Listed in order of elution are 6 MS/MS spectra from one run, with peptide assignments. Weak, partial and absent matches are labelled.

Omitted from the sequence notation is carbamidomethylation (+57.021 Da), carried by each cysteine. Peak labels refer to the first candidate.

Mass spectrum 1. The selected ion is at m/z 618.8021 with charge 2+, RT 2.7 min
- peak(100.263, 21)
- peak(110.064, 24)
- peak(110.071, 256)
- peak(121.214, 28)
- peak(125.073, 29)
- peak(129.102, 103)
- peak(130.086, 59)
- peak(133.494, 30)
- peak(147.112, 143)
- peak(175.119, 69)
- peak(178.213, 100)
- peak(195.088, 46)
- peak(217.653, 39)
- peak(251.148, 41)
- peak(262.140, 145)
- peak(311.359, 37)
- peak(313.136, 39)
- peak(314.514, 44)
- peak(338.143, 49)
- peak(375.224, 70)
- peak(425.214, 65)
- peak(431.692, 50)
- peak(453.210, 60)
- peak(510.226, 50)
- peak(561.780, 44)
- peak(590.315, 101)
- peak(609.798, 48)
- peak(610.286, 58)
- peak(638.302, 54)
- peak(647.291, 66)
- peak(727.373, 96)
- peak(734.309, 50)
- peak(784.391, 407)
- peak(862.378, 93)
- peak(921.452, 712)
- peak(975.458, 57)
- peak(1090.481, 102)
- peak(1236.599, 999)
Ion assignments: 110.071 is immonium H, 129.102 is y1-H2O, 130.086 is y1-NH3, 147.112 is y1, 195.088 is int. HG, 251.148 is int. IH, 262.140 is y2, 375.224 is y3, 425.214 is a4, 431.692 is b8^2+, 453.210 is b4, 510.226 is b5, 590.315 is y5, 609.798 is p-H2O^2+, 610.286 is p-NH3^2+, 647.291 is b6, 727.373 is y6, 734.309 is b7, 784.391 is y7, 862.378 is b8, 921.452 is y8, 975.458 is b9, 1090.481 is b10, 1236.599 is p
Candidates:
  DSIHGHSQLDK [very strong]
Calculated mass: 1235.5895 Da | Error: +0.1 ppm | Cleavages seen: 8 of 10

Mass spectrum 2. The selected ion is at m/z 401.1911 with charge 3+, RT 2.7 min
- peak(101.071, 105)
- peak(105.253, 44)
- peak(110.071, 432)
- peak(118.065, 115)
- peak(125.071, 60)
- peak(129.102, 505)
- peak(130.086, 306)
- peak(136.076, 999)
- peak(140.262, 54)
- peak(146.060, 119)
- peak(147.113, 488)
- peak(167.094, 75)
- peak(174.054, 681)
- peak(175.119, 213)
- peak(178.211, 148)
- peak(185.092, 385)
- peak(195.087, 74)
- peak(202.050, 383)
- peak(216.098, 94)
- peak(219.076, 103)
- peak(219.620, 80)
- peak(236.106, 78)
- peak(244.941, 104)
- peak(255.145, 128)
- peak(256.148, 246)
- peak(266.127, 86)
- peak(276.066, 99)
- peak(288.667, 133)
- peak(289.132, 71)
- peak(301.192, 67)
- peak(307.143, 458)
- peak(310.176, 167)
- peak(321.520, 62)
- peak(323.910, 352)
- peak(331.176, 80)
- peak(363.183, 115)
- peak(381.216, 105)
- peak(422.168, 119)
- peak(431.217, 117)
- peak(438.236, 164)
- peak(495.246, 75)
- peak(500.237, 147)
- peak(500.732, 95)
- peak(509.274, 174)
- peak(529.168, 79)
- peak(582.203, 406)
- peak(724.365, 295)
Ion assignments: 101.071 is immonium Q, 110.071 is immonium H, 129.102 is y1-H2O, 130.086 is y1-NH3, 136.076 is immonium Y, 147.113 is y1, 185.092 is a2, 219.620 is y4^2+, 266.127 is int. AGH, 310.176 is y2, 381.216 is y3, 431.217 is y8^2+, 438.236 is y4, 495.246 is y10^2+, 509.274 is y5, 724.365 is y7
Candidates:
  DPAGHSQAGAYK [very strong]
Calculated mass: 1200.5523 Da | Error: -0.7 ppm | Cleavages seen: 8 of 11

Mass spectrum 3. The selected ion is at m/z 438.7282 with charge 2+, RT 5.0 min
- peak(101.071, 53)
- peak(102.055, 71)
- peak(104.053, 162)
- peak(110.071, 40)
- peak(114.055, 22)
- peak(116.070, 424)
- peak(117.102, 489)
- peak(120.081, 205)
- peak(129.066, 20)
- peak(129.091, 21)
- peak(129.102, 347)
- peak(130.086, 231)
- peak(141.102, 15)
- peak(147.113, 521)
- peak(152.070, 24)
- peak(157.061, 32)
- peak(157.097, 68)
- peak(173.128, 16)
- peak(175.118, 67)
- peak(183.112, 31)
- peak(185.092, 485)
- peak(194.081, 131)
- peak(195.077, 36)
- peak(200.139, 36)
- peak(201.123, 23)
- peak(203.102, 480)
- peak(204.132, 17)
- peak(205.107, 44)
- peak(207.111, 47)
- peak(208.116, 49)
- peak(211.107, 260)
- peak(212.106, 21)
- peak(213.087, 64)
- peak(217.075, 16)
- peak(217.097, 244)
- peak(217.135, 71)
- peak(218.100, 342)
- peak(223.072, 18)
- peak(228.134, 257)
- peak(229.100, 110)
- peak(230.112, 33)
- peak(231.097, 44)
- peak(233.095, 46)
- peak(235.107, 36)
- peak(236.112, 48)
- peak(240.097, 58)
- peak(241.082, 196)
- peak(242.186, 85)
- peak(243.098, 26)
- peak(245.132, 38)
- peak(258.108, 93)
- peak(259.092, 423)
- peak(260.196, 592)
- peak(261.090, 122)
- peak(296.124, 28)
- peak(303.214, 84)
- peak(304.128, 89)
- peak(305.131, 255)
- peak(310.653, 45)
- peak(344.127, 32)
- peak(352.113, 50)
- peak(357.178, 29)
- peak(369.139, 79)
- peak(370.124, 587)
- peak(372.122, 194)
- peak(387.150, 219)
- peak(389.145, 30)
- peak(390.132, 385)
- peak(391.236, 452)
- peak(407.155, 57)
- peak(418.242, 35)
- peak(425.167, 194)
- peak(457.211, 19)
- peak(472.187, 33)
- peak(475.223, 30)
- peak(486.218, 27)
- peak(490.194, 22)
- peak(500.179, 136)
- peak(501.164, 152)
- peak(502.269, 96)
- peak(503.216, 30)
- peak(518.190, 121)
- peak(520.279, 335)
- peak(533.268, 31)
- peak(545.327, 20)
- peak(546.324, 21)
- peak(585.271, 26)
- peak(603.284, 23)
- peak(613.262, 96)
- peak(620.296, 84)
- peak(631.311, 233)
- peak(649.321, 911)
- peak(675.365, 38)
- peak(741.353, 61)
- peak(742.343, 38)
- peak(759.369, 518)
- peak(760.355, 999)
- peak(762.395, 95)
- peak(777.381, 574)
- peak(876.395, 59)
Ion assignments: 101.071 is immonium Q, 102.055 is immonium E, 104.053 is immonium M, 129.102 is y1-H2O, 130.086 is y1-NH3, 147.113 is y1, 200.139 is a2, 211.107 is b2-NH3, 217.135 is int. ML-CO, 228.134 is b2, 230.112 is int. QE-CO, 231.097 is int. EE-CO, 233.095 is int. EM-CO, 240.097 is int. QE-H2O, 241.082 is int. EE-H2O, 242.186 is y2-H2O, 245.132 is int. ML, 258.108 is int. QE, 259.092 is int. EE, 260.196 is y2, 261.090 is int. EM, 357.178 is b3, 369.139 is int. QEE-H2O, 372.122 is int. EEM-H2O, 387.150 is int. QEE, 390.132 is int. EEM, 391.236 is y3, 486.218 is b4, 502.269 is y4-H2O, 503.216 is int. EEML, 518.190 is int. QEEM, 520.279 is y4, 631.311 is y5-H2O, 649.321 is y5, 759.369 is y6-H2O, 760.355 is y6-NH3, 777.381 is y6
Candidates:
  VQEEMLK [very strong]
Calculated mass: 875.4423 Da | Error: -0.5 ppm | Cleavages seen: 6 of 6

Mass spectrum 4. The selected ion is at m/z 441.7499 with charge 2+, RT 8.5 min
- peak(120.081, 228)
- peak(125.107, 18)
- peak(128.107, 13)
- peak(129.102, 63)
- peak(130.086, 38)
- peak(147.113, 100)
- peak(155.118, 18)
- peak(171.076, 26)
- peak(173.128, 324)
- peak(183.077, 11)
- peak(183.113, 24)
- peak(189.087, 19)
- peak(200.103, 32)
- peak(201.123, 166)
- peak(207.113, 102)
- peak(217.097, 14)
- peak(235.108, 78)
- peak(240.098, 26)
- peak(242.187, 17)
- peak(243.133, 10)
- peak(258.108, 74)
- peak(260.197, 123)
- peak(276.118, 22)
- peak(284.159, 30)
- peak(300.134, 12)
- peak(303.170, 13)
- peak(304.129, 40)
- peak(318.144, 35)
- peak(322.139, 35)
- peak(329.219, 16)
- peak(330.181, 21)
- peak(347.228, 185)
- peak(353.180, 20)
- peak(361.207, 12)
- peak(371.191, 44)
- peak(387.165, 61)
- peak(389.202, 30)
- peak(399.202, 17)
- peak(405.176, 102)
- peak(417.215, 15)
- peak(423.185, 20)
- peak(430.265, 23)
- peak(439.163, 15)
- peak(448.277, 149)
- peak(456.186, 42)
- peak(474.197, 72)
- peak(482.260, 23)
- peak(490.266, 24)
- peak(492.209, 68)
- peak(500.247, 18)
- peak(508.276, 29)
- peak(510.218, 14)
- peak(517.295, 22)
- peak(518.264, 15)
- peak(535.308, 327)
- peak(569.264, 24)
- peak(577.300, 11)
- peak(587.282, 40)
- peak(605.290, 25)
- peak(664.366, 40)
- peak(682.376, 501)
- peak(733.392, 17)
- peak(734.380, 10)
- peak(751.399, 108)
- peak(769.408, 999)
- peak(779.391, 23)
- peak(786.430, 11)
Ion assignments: 120.081 is immonium F, 129.102 is y1-H2O, 130.086 is y1-NH3, 147.113 is y1, 171.076 is int. TS-H2O, 173.128 is a2, 183.113 is b2-H2O, 189.087 is int. TS, 201.123 is b2, 207.113 is int. SF-CO, 217.097 is int. SF-H2O, 235.108 is int. SF, 242.187 is y2-H2O, 260.197 is y2, 304.129 is int. SSF-H2O, 322.139 is int. SSF, 329.219 is y3-H2O, 347.228 is y3, 417.215 is b4-H2O, 423.185 is int. SSFT, 430.265 is y4-H2O, 448.277 is y4, 518.264 is b5-H2O, 605.290 is b6-H2O, 664.366 is y6-H2O, 682.376 is y6, 751.399 is y7-H2O, 769.408 is y7
Candidates:
  ISSFTSLK [moderate]
  ISFSTSLK [very weak]
The order of two neighbouring residues is in doubt.

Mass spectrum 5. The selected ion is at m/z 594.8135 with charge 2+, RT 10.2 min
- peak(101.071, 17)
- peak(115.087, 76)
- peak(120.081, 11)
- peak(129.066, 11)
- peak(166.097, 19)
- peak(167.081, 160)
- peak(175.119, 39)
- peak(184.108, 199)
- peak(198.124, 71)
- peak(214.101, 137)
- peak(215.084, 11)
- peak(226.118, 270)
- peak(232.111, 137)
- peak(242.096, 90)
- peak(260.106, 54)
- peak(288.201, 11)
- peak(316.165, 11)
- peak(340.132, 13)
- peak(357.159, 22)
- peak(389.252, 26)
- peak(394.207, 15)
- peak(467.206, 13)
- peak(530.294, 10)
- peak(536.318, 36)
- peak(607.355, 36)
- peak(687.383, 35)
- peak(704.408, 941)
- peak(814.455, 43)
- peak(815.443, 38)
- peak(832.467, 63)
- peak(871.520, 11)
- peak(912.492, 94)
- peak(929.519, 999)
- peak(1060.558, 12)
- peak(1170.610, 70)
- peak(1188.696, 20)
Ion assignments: 101.071 is a1, 120.081 is immonium F, 175.119 is y1, 198.124 is int. PQ-CO, 226.118 is int. PQ, 232.111 is a2, 242.096 is b2-H2O, 260.106 is b2, 288.201 is y2, 316.165 is int. PAF, 340.132 is b3-NH3, 357.159 is b3, 389.252 is y3, 394.207 is int. PQPA, 467.206 is b4-H2O, 530.294 is int. PAFTL, 536.318 is y4, 607.355 is y5, 687.383 is y6-NH3, 704.408 is y6, 814.455 is y7-H2O, 815.443 is y7-NH3, 832.467 is y7, 912.492 is y8-NH3, 929.519 is y8, 1060.558 is y9
Candidates:
  QMPQPAFTLR [very strong]
Calculated mass: 1187.6121 Da | Error: +0.3 ppm | Cleavages seen: 9 of 9

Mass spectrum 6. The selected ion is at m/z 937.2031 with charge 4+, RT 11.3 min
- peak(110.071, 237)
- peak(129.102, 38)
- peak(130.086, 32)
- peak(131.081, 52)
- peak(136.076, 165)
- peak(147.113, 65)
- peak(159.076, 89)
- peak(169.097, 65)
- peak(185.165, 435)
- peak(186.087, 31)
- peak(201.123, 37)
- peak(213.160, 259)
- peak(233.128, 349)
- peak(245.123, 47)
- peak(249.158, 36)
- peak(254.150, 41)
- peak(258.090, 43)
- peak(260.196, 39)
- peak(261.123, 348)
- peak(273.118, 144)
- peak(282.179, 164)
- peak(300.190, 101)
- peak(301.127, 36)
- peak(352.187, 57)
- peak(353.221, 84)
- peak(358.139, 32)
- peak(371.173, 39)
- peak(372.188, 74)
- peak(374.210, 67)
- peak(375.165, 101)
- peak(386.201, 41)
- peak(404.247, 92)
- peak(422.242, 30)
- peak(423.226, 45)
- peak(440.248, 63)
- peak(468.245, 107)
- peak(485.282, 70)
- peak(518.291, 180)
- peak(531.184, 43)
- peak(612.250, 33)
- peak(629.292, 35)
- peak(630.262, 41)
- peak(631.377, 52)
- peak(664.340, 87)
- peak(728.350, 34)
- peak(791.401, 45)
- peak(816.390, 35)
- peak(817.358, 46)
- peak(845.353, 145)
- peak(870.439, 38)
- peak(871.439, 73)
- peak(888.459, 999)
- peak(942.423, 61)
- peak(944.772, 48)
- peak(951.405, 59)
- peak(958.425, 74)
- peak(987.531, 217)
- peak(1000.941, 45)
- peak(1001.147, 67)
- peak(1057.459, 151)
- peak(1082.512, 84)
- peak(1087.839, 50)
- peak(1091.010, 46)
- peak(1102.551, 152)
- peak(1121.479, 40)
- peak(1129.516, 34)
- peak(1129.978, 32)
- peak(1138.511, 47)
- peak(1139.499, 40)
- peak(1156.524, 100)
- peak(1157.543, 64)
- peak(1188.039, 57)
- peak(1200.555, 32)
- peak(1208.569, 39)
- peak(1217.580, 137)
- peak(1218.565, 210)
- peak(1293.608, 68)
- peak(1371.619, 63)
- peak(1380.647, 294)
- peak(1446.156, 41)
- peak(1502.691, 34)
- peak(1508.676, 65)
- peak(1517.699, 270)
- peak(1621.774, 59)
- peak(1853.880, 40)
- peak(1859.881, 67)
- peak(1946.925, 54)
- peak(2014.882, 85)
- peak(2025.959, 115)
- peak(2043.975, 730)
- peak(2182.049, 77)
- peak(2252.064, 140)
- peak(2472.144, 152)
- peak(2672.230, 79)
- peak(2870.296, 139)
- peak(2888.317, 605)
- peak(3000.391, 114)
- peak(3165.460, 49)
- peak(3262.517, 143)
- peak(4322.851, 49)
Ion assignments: 110.071 is immonium H, 129.102 is y1-H2O, 130.086 is y1-NH3, 131.081 is int. SA-CO, 136.076 is immonium Y, 147.113 is y1, 159.076 is int. SA, 185.165 is a2, 186.087 is int. AN, 201.123 is int. IS, 213.160 is b2, 233.128 is int. PY-CO, 258.090 is int. PC, 260.196 is y2, 261.123 is int. PY, 273.118 is int. SAN, 282.179 is b3-H2O, 300.190 is b3, 301.127 is int. HY, 353.221 is b4-H2O, 371.173 is int. PCI, 372.188 is int. INGS, 375.165 is int. NPY, 386.201 is int. ISAN, 404.247 is y4, 468.245 is b5-NH3, 518.291 is y5, 531.184 is int. HYDD, 631.377 is y6, 728.350 is b7-NH3, 791.401 is y7, 870.439 is y8-H2O, 871.439 is y8-NH3, 888.459 is y8, 987.531 is y9, 1001.147 is y29^3+, 1082.512 is y20-NH3^2+, 1087.839 is y31^3+, 1091.010 is y20^2+, 1102.551 is y10, 1200.555 is b35^3+, 1217.580 is y11, 1293.608 is y24^2+, 1371.619 is b27-NH3^2+, 1380.647 is y12, 1517.699 is y13, 1859.881 is y17, 1946.925 is y18, 2025.959 is y19-H2O, 2043.975 is y19, 2252.064 is y21, 2472.144 is y23, 2870.296 is y28-H2O, 2888.317 is y28
Candidates:
  VISANPYLGGTSNGYAHPSGTALHYDDVPCINGSLK [very strong]
Calculated mass: 3744.7842 Da | Error: -0.2 ppm | Cleavages seen: 24 of 35

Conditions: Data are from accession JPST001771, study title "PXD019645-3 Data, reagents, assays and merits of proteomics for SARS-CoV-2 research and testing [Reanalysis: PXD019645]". The study provides deep proteomes of cell line models used in SARS-CoV-2 research (Calu-3, Caco-2, ACE2-transfected A549, Vero E6) and follows proteome changes upon SARS-CoV-2 infection of Vero E6 cells. It also builds spectral libraries for DIA and PRM assays of viral proteins. The sample: material: cells. Proteolysis: trypsin. The instrument in this experiment was Orbitrap Fusion Lumos.